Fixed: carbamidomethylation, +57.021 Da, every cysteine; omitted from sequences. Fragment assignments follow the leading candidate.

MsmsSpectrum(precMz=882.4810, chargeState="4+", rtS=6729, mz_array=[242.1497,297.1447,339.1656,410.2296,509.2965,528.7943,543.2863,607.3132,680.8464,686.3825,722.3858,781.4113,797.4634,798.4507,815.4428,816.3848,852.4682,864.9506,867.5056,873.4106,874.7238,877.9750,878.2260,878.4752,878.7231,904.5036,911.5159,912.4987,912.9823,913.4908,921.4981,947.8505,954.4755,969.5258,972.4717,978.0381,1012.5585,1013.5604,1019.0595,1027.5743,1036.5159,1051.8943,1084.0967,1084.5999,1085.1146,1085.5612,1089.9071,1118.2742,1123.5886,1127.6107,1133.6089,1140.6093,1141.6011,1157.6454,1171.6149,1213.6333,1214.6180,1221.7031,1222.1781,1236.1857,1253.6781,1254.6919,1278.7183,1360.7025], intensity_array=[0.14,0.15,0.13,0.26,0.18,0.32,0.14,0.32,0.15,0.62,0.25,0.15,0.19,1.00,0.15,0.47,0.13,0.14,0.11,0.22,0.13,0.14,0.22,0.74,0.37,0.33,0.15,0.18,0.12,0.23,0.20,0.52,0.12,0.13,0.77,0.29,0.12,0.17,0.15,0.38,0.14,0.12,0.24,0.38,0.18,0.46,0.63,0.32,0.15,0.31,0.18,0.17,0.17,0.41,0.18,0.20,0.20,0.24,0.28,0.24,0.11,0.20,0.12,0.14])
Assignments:
  686.3825 y7
  528.7943 y10++
  1171.6149 y11
  864.9506 y17++
  921.4981 y18++
  978.0381 y19++
  1027.5743 y20++
  1084.0967 y21++
  1157.6454 y22++
  852.4682 y24+++
  904.5036 y26+++
  816.3848 b8
  873.4106 b9
  972.4717 b10
  1085.5612 b11
  543.2863 b11++
  1213.6333 b12
  607.3132 b12++
  1360.7025 b13
  680.8464 b13++
  1013.5604 b20++
  1236.1857 b24++
  947.8505 b27+++
  1051.8943 b31+++
  1089.9071 b32+++
  1127.6107 b33+++
  912.4987 y18-H2O++
  912.9823 y18-NH3++
  969.5258 y19-NH3++
  1019.0595 y20-NH3++
  954.4755 b10-H2O
  877.9750 parent-H2O++++
  878.2260 parent-NH3++++
  242.1497 LQ internal
  878.4752 parent-NH3++++ 13C
  878.7231 parent-NH3++++ 13C2
  913.4908 y18-NH3++ 13C
  1084.5999 y21++ 13C
Best candidate: SAGSRIEDGVLQFLVLLVAGRSSDRVDGPASNLK
Confidence: 99%
Mods: none
Formula: C152H256N46O50
Monoisotopic mass: 3525.8903 Da
Precursor mass error: +1.3 ppm
Protein: Collagen alpha-3(VI) chain (COL6A3, P12111)
Organism: Homo sapiens
Observed mass: 3525.895 Da
Order not shown by the fragments: S1-D8, V18-G20, R21-S23, R25-D27, G28-S31

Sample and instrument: Source organism: Homo sapiens. Sample conditions: material: lung tissue; clinical group: adjacent non-malignant lung tissue; method: nanoLC-MS/MS, Q Exactive Plus, data-dependent, label-free. Digestion of the proteins employed trypsin. Fragmented using HCD.